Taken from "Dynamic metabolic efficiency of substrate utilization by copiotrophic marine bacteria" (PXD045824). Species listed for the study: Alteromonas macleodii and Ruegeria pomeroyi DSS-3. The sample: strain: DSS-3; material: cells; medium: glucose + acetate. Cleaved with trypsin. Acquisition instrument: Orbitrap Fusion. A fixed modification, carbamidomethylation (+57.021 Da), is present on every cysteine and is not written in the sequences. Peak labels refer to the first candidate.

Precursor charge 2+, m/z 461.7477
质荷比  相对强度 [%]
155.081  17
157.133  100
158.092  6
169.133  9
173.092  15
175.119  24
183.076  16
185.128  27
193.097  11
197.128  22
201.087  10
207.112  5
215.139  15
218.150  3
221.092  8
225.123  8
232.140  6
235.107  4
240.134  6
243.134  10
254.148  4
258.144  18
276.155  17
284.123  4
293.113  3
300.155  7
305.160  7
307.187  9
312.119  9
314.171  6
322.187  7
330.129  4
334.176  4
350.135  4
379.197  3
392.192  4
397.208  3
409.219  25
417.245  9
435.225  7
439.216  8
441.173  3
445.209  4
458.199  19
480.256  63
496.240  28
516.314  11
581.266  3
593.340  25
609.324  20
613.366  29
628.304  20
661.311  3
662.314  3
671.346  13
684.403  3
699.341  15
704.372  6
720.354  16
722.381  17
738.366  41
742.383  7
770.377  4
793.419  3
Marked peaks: 276.155: y2, 439.216: y3, 496.240: y4, 609.324: y5, 738.366: y6, 185.128: b2, 314.171: b3, 258.144: y2-18, 720.354: y6-18, 157.133: a2, 300.155: ELG internal, 334.176: LGY internal, 350.135: GYE internal
Best hit: AIELGYEK
ID confidence: 99%
Modified residues: none | Precursor error: +0.1 ppm | Intensity explained: 35% | Backbone bonds with an ion: 5 of 7 | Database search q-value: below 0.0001 | Protein: Protein translocase subunit SecD (secD, Q5LR11) | Residues: 479-486 | Measured neutral mass: 921.481 Da | Residues whose order the peaks leave open: A1-I2, E7-K8
Likely co-fragmented peptide: EAEIASFR/2 at m/z 461.74, with 175.119: y1, 201.087: b2, 322.187: y2, 330.129: b3, 409.219: y3, 480.256: y4, 593.340: y5, 722.381: y6, 793.419: y7